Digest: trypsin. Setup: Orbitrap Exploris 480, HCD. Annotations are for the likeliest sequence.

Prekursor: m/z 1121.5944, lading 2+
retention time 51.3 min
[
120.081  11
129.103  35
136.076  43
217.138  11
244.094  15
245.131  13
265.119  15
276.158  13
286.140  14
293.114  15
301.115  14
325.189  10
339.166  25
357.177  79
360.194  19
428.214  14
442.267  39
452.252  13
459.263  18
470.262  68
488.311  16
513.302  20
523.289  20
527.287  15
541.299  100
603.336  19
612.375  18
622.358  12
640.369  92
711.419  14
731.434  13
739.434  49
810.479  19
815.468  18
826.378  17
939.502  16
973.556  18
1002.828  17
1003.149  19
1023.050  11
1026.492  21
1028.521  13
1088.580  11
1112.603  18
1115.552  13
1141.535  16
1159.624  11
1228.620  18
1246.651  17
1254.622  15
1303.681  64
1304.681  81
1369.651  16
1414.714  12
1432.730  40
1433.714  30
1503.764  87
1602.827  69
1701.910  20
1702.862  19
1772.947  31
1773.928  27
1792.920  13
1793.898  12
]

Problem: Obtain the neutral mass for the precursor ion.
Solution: Computed: 2241.174 Da. Method: (m/z − 1.00728) × 2.

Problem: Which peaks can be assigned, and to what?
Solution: y2 at 276.158, y4 at 488.311, y5 at 603.336, y6 at 731.434, y8 at 973.556, y9 at 1088.580, y10 at 1159.624, y11 at 1246.651, y12 at 1303.681, y13 at 1432.730, y14 at 1503.764, y15 at 1602.827, y16 at 1701.910, y17 at 1772.947, b3 at 286.140, b4 at 357.177, b5 at 470.262, b6 at 541.299, b7 at 640.369, b8 at 739.434, b9 at 810.479, b10 at 939.502, y1-H2O at 129.103, y11-H2O at 1228.620, y13-H2O at 1414.714, b4-H2O at 339.166, b5-H2O at 452.252, b6-H2O at 523.289, b7-H2O at 622.358, a5 at 442.267, a6 at 513.302, a7 at 612.375, p-H2O 2+ at 1112.603, y12 isotope at 1304.681

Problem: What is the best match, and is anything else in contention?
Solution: PTSAIAVVAEGSADELKDLVEK, probability 99%

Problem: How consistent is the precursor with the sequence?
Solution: Error in ppm: +0.1 (calculated m/z 1121.5943).